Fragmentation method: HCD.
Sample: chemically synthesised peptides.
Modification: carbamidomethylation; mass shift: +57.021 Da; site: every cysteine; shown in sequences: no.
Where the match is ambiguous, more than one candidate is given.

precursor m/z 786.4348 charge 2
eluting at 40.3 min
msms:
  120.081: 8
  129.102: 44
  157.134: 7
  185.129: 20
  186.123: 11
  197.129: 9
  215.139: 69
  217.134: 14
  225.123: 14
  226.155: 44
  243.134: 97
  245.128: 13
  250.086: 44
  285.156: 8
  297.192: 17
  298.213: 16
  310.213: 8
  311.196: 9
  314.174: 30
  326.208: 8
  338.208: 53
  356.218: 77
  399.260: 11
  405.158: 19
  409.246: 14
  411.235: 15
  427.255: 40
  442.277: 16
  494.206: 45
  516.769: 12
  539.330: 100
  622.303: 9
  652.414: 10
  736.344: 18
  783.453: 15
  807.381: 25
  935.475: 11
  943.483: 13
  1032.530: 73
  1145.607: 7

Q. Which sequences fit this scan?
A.
1. ELLALPKAGGKPFCA - confident

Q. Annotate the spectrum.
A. 539.33 int(PKAGGK); 243.13 b2; 356.22 b3; 1032.53 y10; 215.14 a2; 338.21 b3-H2O; 494.21 y4; 250.09 y2; 226.16 int(PK); 427.26 b4; 807.38 y8; 185.13 int(LA); 405.16 int(PFC); 736.34 y7; 297.19 int(PKA); 298.21 int(LLA); 411.24 int(PKAGG); 217.13 int(PF-CO); 225.12 b2-H2O; 409.25 b4-H2O; 245.13 int(PF); 516.77 y10^2; 399.26 a4; 186.12 int(GK); 935.48 y9; 622.30 y5; 120.08 immonium F; 157.13 int(LA-CO); 1145.61 y11

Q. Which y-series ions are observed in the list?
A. y2, y4, y5, y7, y8, y9, y10 and y11.

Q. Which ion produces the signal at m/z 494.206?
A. m/z 494.206 is due to y4, that is, the last 4 residues (PFCA), charge 1+.